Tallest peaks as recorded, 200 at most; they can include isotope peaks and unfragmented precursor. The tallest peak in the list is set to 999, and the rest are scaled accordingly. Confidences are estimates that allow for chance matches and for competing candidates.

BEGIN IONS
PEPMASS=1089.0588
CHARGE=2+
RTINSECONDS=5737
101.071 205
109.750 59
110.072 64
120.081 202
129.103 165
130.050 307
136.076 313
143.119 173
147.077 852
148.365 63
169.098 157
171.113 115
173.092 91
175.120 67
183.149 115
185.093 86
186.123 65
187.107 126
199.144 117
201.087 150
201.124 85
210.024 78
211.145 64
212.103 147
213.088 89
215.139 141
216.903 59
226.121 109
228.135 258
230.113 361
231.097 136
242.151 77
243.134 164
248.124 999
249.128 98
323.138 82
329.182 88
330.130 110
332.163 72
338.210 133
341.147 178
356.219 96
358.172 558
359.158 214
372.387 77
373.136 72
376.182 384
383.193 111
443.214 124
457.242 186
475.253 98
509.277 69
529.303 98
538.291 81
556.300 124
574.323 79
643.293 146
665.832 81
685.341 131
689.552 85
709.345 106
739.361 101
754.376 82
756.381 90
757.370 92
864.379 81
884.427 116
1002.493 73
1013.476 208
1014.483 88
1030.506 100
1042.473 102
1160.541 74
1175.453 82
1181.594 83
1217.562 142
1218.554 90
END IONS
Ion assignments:
ion	m/z
y1	147.08
y2	248.12
y3	376.18
y4	475.25
y5	574.32
b2	243.13
b3	356.22
b5	556.30
b6	685.34
b7	756.38
b8	884.43
b9	1013.48
b10	1160.54
b11	1217.56
y1-NH3	130.05
y2-H2O	230.11
y2-NH3	231.10
y3-H2O	358.17
y3-NH3	359.16
y4-H2O	457.24
b3-H2O	338.21
b5-H2O	538.29
a2	215.14
GL-CO internal	143.12
SV-H2O internal	169.10
GL internal	171.11
AE-CO internal	173.09
SV internal	187.11
VV internal	199.14
AE internal	201.09
LS internal	201.12
VQ internal	228.14
VQT internal	329.18
AEE internal	330.13
LAEE internal	443.21
immonium Q	101.07
immonium F	120.08
y2 isotope	249.13
b9 isotope	1014.48
Proposed peptides:
  ELLAEEAQEFGLSSVVVQTQ, probability 90%
Modified residues: none | Chemical formula: C95H153N23O35 | Mass error: +6.0 ppm | Intensity explained: 68% | Cleavages seen: 14 of 19 | Organism: Marchantia polymorpha | Observed mass: 2176.103 Da | Specificity: one end was not made by the enzyme | Residues whose order the peaks leave open: E1-L2, A4-E5, L12-V15

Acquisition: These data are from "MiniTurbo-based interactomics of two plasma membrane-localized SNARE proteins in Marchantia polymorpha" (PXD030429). Organism(s): Marchantia polymorpha. Digest: trypsin. Mass spectrometer Q Exactive, fragmentation HCD.